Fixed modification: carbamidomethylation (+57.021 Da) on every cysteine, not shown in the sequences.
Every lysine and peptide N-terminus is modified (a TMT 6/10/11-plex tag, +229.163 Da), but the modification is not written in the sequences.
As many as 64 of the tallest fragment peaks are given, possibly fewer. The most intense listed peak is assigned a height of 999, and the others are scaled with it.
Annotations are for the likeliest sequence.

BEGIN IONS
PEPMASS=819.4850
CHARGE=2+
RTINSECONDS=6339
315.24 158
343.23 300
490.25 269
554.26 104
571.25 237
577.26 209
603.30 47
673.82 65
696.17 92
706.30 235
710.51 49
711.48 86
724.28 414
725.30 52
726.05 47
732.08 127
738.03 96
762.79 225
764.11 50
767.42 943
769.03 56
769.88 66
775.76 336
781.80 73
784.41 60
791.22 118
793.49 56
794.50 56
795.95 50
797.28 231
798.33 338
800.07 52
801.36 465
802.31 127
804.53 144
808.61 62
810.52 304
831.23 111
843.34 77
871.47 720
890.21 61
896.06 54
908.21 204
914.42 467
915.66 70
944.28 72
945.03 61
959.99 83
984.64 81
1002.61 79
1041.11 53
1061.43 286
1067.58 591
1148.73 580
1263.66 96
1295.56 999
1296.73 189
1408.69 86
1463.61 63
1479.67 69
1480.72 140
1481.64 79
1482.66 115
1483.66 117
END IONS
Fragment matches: y11 = 1295.56 | y7 = 767.42 | b5 = 871.47 | b7 = 1067.58 | y10 = 1148.73 | y8 = 914.42 | b4 = 724.28 | prec-H2O(2+) = 810.52 | b1 = 343.23 | y9 = 1061.43 | b2 = 490.25 | y5 = 571.25 | b4-H2O = 706.30 | b3 = 577.26 | y11 iso1 = 1296.73 | a1 = 315.24 | y5-NH3 = 554.26 | b9 = 1263.66 | a4 = 696.17 | a5 = 843.34 | b11 = 1463.61 | b4 iso1 = 725.30
Candidate: IFSFFPVPVTVR
Confidence: 99%
Modifications: only the fixed ones
Elemental formula: C79[13C]4H125N16[15N]O17
Mass error: +0.6 ppm
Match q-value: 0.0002
Precursor neutral mass: 1636.955 Da

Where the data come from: The sample was taken from Mus musculus. Peptides were produced with trypsin as the protease. Fragmented using CID. Fragment tolerance: 0.5 m/z.